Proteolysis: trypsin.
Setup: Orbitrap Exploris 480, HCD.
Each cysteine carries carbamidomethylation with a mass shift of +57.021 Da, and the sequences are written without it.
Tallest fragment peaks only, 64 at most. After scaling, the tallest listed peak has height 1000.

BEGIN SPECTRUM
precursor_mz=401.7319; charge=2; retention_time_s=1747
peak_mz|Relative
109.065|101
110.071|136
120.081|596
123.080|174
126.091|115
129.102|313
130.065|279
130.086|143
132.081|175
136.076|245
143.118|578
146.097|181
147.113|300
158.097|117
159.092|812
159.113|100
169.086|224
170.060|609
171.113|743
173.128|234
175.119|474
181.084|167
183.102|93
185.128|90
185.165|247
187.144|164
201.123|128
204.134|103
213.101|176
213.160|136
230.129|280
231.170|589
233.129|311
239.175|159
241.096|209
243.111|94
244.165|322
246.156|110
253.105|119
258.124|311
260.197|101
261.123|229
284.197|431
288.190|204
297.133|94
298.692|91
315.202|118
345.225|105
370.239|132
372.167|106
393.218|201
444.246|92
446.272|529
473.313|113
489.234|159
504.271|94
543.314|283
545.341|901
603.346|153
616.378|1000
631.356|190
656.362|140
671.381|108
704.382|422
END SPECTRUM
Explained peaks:
- 616.378: y6
- 545.341: y5
- 159.092: W immonium
- 446.272: y4
- 175.119: y1
- 258.124: b2
- 230.129: a2
- 393.218: precursor-NH3++
- 246.156: y2
- 345.225: y3
Suggested sequence: WAVTVAR (near certain)
Mods: none; Formula: C37H59N11O9; Calculated mass: 801.4497 Da; Precursor mass error: -0.6 ppm; Bonds covered: 6 of 6